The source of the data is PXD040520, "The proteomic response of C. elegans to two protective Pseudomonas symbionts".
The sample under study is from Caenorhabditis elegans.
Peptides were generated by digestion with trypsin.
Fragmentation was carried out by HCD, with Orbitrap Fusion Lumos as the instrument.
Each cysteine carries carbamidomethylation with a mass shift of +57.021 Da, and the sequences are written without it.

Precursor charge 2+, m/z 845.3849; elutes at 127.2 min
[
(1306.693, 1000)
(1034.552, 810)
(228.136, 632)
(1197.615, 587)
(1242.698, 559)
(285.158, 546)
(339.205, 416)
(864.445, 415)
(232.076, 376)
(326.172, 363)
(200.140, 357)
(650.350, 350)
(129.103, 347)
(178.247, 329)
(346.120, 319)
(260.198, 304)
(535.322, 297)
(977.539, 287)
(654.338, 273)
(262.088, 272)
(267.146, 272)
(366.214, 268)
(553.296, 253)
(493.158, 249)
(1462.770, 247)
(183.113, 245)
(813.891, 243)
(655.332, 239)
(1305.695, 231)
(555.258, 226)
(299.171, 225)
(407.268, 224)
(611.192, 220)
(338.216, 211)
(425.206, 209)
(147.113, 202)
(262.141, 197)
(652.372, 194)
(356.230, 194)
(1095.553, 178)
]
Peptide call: ACNM(ox)YGIDVDQFLK - high
Modifications: oxidation on M4; Calculated mass: 1688.7538 Da; Explained intensity: 36%; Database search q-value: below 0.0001; Protein: Myosin-1 (myo-1, P02567); Location: 382-395; Organism: Caenorhabditis elegans; Order taken from the database: A1-C2, D8-V9
Peaks accounted for: y1-18 129.103, y1 147.113, b2 232.076, y2 260.198, b3 346.120, y3 407.268, b4 493.158, y4 535.322, y5 650.350, y7 864.445, y8 977.539, y9 1034.552, y10 1197.615
Looks chimeric with: QVGVPLDNIVVFM(ox)NK (2+, m/z 844.96): b2 228.136, b3 285.158, y4 555.258, y9 1095.553, y11 1305.695